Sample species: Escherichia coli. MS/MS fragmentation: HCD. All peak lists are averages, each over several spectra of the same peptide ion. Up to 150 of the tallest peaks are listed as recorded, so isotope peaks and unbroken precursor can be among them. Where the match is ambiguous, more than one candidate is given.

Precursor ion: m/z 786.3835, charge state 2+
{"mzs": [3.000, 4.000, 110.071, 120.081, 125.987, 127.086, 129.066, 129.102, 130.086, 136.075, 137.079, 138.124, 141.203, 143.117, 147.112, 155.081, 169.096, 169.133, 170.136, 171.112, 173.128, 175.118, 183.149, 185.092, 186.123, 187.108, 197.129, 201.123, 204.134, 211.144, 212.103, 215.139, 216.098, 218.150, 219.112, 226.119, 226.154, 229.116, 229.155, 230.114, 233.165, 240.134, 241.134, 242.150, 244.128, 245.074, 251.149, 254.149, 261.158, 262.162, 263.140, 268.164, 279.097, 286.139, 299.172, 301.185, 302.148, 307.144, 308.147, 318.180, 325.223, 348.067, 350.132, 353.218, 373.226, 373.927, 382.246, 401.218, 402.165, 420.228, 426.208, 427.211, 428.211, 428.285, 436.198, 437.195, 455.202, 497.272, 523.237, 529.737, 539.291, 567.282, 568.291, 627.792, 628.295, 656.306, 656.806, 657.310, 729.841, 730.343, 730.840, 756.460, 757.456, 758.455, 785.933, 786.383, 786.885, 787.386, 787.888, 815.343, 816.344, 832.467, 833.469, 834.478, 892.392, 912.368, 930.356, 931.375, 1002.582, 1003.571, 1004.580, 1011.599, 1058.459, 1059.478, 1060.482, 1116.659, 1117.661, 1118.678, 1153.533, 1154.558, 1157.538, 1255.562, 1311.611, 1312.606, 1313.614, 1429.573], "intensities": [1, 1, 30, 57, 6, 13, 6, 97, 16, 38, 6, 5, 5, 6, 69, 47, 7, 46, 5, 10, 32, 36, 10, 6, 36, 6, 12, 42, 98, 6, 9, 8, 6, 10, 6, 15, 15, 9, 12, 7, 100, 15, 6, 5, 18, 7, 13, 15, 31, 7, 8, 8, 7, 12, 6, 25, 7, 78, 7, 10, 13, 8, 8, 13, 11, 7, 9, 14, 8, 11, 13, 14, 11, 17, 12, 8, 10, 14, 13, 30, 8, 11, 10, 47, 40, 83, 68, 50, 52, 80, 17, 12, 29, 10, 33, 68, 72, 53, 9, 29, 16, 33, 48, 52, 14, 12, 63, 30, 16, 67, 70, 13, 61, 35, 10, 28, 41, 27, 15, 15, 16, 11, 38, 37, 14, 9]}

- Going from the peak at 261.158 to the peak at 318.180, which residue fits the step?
  The match is glycine (G): gap 57.022, residue mass 57.021.

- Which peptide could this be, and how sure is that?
  IFGPVKDYECLCGK (99%)

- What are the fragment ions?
  147.112 [y1 +K], 204.134 [y2 +G], 307.144 [y3 +C], 420.228 [y4 +L], 523.237 [y5 +C], 815.343 [y7 +YE], 930.356 [y8 +D], 1058.459 [y9 +K], 529.737 [y9²⁺], 1157.538 [y10 +V], 627.792 [y11²⁺ +P], 1311.611 [y12 +G], 656.306 [y12²⁺], 729.841 [y13²⁺ +F], 261.158 [b2 +IF], 318.180 [b3 +G], 129.102 [y1-H2O], 130.086 [y1-NH3], 186.123 [y2-H2O], 187.108 [y2-NH3], 912.368 [y8-H2O], 233.165 [a2], 786.383 [precursor²⁺], 254.149 [internal-GPV], 302.148 [internal-FGP], 325.223 [internal-PVK], 382.246 [internal-GPVK], 401.218 [internal-FGPV], 120.081 [imm(F)], 136.075 [imm(Y)], 137.079 [imm(Y) isotope], 262.162 [b2 isotope], 308.147 [y3 isotope], 628.295 [y11²⁺ isotope], 656.806 [y12²⁺ isotope], 657.310 [y12²⁺ 2nd isotope], 730.343 [y13²⁺ isotope], 730.840 [y13²⁺ 2nd isotope], 786.885 [precursor²⁺ isotope], 787.386 [precursor²⁺ 2nd isotope], 787.888 [precursor²⁺ 3rd isotope], 816.344 [y7 isotope], 931.375 [y8 isotope], 1059.478 [y9 isotope], 1060.482 [y9 2nd isotope], 1312.606 [y12 isotope], 1313.614 [y12 2nd isotope]

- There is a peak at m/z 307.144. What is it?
  At m/z 307.144: y3, corresponding to the last 3 residues (CGK), charge 1+.

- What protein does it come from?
  DNA-directed RNA polymerase subunit beta' (rpoC, P0A8T7), residues 61 to 74.

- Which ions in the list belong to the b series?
  b2 and b3.